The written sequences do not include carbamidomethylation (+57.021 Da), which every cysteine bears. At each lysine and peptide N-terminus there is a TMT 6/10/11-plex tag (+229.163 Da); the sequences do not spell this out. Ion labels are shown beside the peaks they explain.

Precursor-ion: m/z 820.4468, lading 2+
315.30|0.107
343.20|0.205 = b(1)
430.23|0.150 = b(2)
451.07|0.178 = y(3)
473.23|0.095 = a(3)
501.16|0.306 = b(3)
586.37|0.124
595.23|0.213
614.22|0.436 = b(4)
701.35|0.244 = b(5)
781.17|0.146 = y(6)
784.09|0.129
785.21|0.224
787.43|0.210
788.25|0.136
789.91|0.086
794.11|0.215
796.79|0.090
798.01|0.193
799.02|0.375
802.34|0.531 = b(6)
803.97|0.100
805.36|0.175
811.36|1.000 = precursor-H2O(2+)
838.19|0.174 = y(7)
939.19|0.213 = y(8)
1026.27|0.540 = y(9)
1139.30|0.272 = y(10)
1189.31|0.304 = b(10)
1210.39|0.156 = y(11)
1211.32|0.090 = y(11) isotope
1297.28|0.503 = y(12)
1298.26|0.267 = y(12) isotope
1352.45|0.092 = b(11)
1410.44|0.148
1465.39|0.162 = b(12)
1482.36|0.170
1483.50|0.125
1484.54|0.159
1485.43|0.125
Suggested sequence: LSALSTGSNEYLR - very high
Calculated mass: 1638.8780 Da
Mass error: +0.6 ppm
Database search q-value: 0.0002
From protein: Mitogen-activated protein kinase kinase kinase 5 (Map3k5, O35099)
Protein positions: 958-970
Species: Mus musculus
Observed mass: 1638.879 Da
Order not fixed by the main ion series: S8-E10

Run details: The specimen is from Mus musculus. The proteins were cleaved with trypsin. Fragmentation type: CID. Fragment masses are of low resolution, good to about 0.5 m/z.